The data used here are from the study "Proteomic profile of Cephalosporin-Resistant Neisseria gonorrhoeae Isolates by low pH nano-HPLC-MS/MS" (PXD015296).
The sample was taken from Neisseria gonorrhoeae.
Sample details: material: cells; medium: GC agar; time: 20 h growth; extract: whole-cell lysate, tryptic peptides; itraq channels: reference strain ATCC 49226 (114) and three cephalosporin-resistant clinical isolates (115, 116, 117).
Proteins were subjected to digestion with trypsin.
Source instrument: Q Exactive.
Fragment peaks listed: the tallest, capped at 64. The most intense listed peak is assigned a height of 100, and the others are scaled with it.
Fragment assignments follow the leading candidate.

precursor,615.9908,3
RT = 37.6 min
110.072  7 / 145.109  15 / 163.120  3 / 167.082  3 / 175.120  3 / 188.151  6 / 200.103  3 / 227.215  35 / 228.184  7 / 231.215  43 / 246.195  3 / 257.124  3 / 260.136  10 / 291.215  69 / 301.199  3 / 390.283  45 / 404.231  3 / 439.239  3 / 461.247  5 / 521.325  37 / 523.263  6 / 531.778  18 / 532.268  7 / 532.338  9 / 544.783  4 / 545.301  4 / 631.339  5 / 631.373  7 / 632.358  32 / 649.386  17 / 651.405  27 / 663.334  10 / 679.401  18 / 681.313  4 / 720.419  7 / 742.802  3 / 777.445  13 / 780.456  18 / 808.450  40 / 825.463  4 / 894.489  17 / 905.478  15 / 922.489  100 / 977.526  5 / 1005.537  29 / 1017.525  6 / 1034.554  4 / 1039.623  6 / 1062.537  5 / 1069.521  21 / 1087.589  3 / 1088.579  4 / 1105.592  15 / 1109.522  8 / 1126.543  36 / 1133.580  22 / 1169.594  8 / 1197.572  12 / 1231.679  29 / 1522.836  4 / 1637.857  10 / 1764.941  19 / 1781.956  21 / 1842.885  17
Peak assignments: 291.22 y1 +K(itraq4), 390.28 y2 +V, 521.33 y3 +M, 649.39 y4 +Q, 720.42 y5 +A, 777.45 y6 +G, 260.14 b1 +(itraq4)-D, 532.34 b2 +K(itraq4), 679.40 b3 +F, 808.45 b4 +E, 922.49 b5 +N, 1069.52 b6 +M(ox), 1126.54 b7 +G, 1197.57 b8 +A, 663.33 b9++ +Q, 631.37 y4-H2O, 632.36 y4-NH3, 1522.84 y11-CH4SO, 1109.52 b7-NH3, 1133.58 b8-CH4SO, 651.41 a3, 780.46 a4, 894.49 a5, 1169.59 a8, 200.10 internal AQ, 257.12 internal GAQ, 145.11 intact tag
Interpretation: (itraq4)-DK(itraq4)FENM(ox)GAQMVK(itraq4)
Posterior probability: 99%
Lower-ranked matches: none in contention
PTMs: an iTRAQ 4-plex tag on the N-terminus, an iTRAQ 4-plex tag on K2, oxidation on M6 and an iTRAQ 4-plex tag on K12
Formula: C71[13C]9H132N19[15N]3O23S2
Explained intensity: 62%
Bonds covered: 11 of 11
Neutral mass: 1844.951 Da